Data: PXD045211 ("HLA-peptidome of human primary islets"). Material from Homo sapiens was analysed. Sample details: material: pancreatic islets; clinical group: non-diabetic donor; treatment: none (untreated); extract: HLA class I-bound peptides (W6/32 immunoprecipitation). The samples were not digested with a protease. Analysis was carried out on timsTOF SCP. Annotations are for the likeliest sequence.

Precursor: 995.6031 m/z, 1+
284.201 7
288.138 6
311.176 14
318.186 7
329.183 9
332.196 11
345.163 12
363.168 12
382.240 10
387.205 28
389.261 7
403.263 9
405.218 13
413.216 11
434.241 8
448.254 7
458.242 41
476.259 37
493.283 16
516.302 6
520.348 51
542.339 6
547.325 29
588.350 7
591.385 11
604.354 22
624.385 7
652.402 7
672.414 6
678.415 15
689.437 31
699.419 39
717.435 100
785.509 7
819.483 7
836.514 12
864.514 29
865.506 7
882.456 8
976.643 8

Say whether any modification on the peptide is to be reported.
None.

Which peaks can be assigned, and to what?
| m/z | ion |
|---|---|
| 520.348 | y4 |
| 591.385 | y5 +A |
| 678.415 | y6 +S |
| 318.186 | b3 +GLF |
| 405.218 | b4 +S |
| 476.259 | b5 +A |
| 604.354 | b6 +K |
| 717.435 | b7 +L |
| 864.514 | b8 +F |
| 387.205 | b4-H2O |
| 458.242 | b5-H2O |
| 699.419 | b7-H2O |
| 448.254 | a5 |
| 689.437 | a7 |
| 836.514 | a8 |
| 389.261 | int(KLF) |
| 434.241 | int(FSAK) |
| 865.506 | b8 M+1 |

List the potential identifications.
- GLFSAKLFL (prob. 99%)

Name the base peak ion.
m/z 717.435: b7, the first 7 residues (GLFSAKL), charge 1+.